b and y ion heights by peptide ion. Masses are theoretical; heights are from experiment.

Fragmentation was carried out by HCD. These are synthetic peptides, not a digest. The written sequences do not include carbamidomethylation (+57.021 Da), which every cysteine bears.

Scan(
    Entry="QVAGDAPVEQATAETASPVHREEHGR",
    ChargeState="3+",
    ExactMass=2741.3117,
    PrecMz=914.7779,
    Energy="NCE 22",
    mz_values=np.array([1258.10, 1222.58, 1136.56, 1101.04, 1002.98, 542.26, 299.17, 228.13]),
    intensity_values=np.array([91, 27, 36, 100, 9, 18, 9, 36]),
    label=["y24++", "y23++", "y21++", "y20++", "y18++", "b6", "b3", "b2"]
)

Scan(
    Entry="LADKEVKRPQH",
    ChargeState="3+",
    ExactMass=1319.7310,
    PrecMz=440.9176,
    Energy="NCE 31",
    mz_values=np.array([893.50, 764.45, 665.38, 604.33, 583.34, 568.81, 537.29, 511.30, 447.25, 428.25, 382.73, 381.19, 185.13, 156.08]),
    intensity_values=np.array([14, 14, 17, 98, 10, 60, 12, 45, 6, 3, 7, 9, 15, 100]),
    label=["y7", "y6", "y5", "y10++", "b10++", "y9++", "y4", "y8++", "y7++", "b4", "y6++", "y3", "b2", "y1"]
)

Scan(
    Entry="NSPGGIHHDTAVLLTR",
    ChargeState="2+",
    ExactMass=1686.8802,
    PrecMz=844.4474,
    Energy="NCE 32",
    mz_values=np.array([1486.81, 1412.73, 1389.76, 1186.56, 1162.63, 1087.49, 1025.57, 915.41, 888.51, 800.38, 787.43, 773.49, 743.91, 695.38, 672.44, 666.87, 663.32, 650.33, 638.36, 601.40, 593.78, 581.82, 544.25, 526.26, 513.29, 502.33, 413.18, 389.25, 299.14, 276.17, 202.08, 175.12]),
    intensity_values=np.array([6, 2, 5, 3, 23, 2, 45, 3, 25, 5, 11, 16, 100, 8, 4, 7, 11, 2, 1, 2, 2, 33, 2, 3, 7, 6, 3, 5, 2, 4, 4, 14]),
    label=["y14", "b14", "y13", "b12", "y10", "b11", "y9", "b9", "y8", "b8", "y15++", "y7", "y14++", "y13++", "y6", "y12++", "b7", "b13++", "y11++", "y5", "b12++", "y10++", "b11++", "b6", "y9++", "y4", "b5", "y3", "b3", "y2", "b2", "y1"]
)